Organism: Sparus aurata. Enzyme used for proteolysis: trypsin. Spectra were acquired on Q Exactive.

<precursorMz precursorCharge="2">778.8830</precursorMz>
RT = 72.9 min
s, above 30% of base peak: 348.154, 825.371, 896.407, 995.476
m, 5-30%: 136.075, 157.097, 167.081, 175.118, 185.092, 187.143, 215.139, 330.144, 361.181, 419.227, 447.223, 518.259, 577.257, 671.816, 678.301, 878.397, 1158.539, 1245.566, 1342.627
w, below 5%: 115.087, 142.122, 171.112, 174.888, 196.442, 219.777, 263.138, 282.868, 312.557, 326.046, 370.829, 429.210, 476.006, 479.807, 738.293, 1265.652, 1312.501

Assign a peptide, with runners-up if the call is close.
ITPSYVAFTSEGER (99%)

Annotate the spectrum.
immonium Y 136.075, int(PS-CO) 157.097, int(PS-H2O) 167.081, int(VA) 171.112, y1 175.118, int(PS) 185.092, a2 187.143, b2 215.139, int(YV) 263.138, int(PSY-H2O) 330.144, int(PSY) 348.154, y3 361.181, int(VAFT) 419.227, int(PSYV) 447.223, int(PSYVA) 518.259, y5 577.257, y12²⁺ 671.816, y6 678.301, y7 825.371, y8-H2O 878.397, y8 896.407, y9 995.476, y10 1158.539, y11 1245.566, y12 1342.627

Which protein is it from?
Endoplasmic reticulum chaperone BIP (HSPA5, A0A671V0X6), residues 67 to 80.

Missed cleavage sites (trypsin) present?
There are none.

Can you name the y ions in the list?
y1, y3, y5, y6, y7, y8, y9, y10, y11 and y12.

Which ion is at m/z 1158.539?
That peak, m/z 1158.539, is y10: the last 10 residues (YVAFTSEGER), charge 1+.